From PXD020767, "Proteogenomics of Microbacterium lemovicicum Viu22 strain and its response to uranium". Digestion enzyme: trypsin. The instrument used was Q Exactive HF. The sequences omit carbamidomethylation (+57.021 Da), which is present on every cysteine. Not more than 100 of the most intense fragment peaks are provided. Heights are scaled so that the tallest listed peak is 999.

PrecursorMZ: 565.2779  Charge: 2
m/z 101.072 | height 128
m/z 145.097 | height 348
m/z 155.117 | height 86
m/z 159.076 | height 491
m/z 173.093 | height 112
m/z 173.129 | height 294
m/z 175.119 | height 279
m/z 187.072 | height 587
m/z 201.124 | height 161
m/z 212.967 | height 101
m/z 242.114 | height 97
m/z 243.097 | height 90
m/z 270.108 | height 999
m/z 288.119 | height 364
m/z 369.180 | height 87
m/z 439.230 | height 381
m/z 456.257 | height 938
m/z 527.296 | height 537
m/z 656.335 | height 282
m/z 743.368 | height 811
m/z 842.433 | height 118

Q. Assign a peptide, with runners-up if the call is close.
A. DATVSEAPPSR (99%)

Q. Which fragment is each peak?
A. 270.108 (b3-H2O) | 456.257 (y4) | 743.368 (y7) | 187.072 (b2) | 527.296 (y5) | 159.076 (a2) | 439.230 (y4-NH3) | 288.119 (b3) | 145.097 (AT-CO internal) | 173.129 (TV-CO internal) | 656.335 (y6) | 175.119 (y1) | 201.124 (TV internal) | 842.433 (y8) | 173.093 (AT internal) | 369.180 (b4-H2O)

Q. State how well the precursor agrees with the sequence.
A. +0.1 ppm, based on a calculated m/z of 565.2778.